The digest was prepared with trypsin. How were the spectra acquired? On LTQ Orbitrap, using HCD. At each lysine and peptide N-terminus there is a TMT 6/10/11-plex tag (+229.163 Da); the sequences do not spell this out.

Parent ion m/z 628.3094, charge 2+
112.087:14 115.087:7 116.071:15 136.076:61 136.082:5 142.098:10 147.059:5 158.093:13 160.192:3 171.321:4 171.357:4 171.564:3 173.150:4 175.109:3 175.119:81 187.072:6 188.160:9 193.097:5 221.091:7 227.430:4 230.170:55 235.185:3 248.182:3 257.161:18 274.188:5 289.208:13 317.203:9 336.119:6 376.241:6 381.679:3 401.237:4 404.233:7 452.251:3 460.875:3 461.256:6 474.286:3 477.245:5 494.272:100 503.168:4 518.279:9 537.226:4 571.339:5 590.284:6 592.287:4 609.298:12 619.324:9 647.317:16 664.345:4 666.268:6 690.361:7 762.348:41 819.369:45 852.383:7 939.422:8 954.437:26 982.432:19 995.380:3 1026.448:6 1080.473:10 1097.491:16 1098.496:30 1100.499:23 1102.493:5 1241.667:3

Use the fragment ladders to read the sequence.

The precursor at m/z 628.3094, charge 2+, has a neutral mass of 1254.604 Da.

The y-ion series, read from the C-terminus, with a start of 19.018 (water plus a proton):
y1 175.119: +156.101 = R
y2 274.188: +99.069 = V
y4 494.272: +220.084 = a gap (could be G + Y, in either order)
y5 609.298: +115.026 = D
y ion 852.383: +243.085 = a gap (could be D + Q, or E + N, or G + W, in either order)
y ion 939.422: +87.039 = S
Whole peptide (MH+) minus the last y ion: 316.19 = S with the terminal +229.16

b ladder, starting at 1.007 for a proton, read from the N-terminus:
b1 317.203: +316.196 = S with the terminal +229.16
b2 404.233: +87.030 = S
b3 461.256: +57.023 = G
b4 518.279: +57.023 = G
b5 647.317: +129.038 = E
b6 762.348: +115.031 = D
b7 819.369: +57.021 = G
b8 982.432: +163.063 = Y
From the final b ion to the full peptide (MH+, water subtracted): 255.17 = a gap (could be R + V, in either order)

Match: SSGGEDGYVR, calculated mass 1254.604 Da.

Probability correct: 99%
Annotation: 112.087 -> imm(R-NH3); 136.076 -> imm(Y); 158.093 -> y1-NH3; 175.119 -> y1; 187.072 -> int(GE); 193.097 -> int(GY-CO); 221.091 -> int(GY); 230.170 -> intact tag; 257.161 -> y2-NH3; 274.188 -> y2; 289.208 -> a1; 317.203 -> b1; 336.119 -> int(DGY); 376.241 -> a2; 404.233 -> b2; 461.256 -> b3; 477.245 -> y4-NH3; 494.272 -> y4; 518.279 -> b4; 609.298 -> y5; 619.324 -> a5; 647.317 -> b5; 762.348 -> b6; 819.369 -> b7; 852.383 -> y8; 939.422 -> y9; 954.437 -> a8; 982.432 -> b8